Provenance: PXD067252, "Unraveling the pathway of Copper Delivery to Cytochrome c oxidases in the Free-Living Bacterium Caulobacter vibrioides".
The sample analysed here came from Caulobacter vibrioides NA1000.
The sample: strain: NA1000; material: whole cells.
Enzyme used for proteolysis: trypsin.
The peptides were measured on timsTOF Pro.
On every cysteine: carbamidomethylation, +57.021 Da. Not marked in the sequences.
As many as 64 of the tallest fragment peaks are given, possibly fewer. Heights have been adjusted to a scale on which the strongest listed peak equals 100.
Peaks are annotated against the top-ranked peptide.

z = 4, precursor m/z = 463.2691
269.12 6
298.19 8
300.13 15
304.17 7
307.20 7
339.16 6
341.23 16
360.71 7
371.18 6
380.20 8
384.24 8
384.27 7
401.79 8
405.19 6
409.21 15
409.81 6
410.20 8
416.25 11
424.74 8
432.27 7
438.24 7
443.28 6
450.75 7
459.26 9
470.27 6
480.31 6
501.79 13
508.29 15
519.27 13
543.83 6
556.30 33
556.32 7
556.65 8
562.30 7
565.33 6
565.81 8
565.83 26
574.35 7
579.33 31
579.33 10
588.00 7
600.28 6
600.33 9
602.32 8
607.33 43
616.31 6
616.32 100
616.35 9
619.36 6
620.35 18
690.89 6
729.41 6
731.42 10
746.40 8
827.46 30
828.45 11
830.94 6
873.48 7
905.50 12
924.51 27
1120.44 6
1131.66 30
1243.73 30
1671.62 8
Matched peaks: {"409.21": "y3 +YAR", "619.36": "y5 +PI", "501.79": "y8^2 +LNR", "565.83": "y9^2 +Q", "1243.73": "y10 +L", "690.89": "y11^2 +H", "341.23": "b3 +AIR", "470.27": "b4 +E", "607.33": "b5 +H", "304.17": "b5^2", "360.71": "b6^2 +L", "424.74": "b7^2 +Q", "616.35": "b10^2 +LNR", "602.32": "y5-NH3", "746.40": "y12-H2O^2", "579.33": "a5", "384.24": "internal-LNR"}
Leading candidate: AIREHLQLNRPIYAR [0.99]
Mods: none
Molecular formula: C82H136N28O21
Explained intensity: 28%
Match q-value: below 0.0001
Organism: Caulobacter vibrioides
Precursor neutral mass: 1849.047 Da
Order taken from the database: A1-R3, L8-R10, P11-I12, Y13-R15